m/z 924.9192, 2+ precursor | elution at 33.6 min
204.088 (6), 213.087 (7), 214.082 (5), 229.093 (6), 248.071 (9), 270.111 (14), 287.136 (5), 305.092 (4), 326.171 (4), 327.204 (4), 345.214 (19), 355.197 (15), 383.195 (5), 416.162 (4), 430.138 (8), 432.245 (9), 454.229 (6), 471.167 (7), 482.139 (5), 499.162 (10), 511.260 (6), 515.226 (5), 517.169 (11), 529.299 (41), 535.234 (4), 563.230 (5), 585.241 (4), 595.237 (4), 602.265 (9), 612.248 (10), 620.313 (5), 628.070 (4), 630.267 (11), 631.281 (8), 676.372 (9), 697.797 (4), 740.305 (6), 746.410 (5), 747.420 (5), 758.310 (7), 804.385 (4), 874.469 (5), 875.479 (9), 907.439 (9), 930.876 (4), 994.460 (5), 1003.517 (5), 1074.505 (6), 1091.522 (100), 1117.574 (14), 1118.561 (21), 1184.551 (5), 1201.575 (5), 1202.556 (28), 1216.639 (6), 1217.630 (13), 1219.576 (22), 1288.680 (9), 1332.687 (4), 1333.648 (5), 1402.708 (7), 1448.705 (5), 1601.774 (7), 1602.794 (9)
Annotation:
| m/z | ion |
|---|---|
| 1091.522 | y10 |
| 529.299 | y5 |
| 1202.556 | y11-NH3 |
| 1219.576 | y11 |
| 345.214 | y3 |
| 270.111 | GPD internal |
| 630.267 | b6 |
| 517.169 | b5 |
| 612.248 | b6-H2O |
| 499.162 | b5-H2O |
| 248.071 | b2 |
| 432.245 | y4 |
| 907.439 | y8 |
| 676.372 | y6 |
| 602.265 | a6 |
| 430.138 | C(cam)GPD internal |
| 758.310 | b7 |
| 1601.774 | y15 |
| 213.087 | PD internal |
| 740.305 | b7-H2O |
| 454.229 | y8++ |
| 1074.505 | y10-NH3 |
| 383.195 | GPDI internal |
| 994.460 | y9 |
| 563.230 | PSC(cam)AF internal |
| 1201.575 | y11-H2O |
| 327.204 | y3-H2O |
| 1332.687 | y12 |
| 326.171 | PDI internal |
| 305.092 | b3 |
| 416.162 | PSC(cam)A internal |
Match: SC(cam)GPDIQPSC(cam)AFPSPTK (prob. 99%)
Mods: carbamidomethylation on C2 and carbamidomethylation on C10; Matched intensity: 64%; Cleavages seen: 11 of 16; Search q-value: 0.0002; From protein: Hemocytin (LOC113515727, A0ABM3N1K1); Protein's organism: Galleria mellonella; Precursor neutral mass: 1847.824 Da; Residues whose order the peaks leave open: S1-C2, P4-D5, C10-A11, P15-K17

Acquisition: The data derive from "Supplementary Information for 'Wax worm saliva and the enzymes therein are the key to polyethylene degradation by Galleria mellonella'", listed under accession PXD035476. The biological material was derived from Galleria mellonella. Experimental condition: material: saliva; time: larva; medium: beeswax. The sample was digested using trypsin. The instrument used was Q Exactive HF.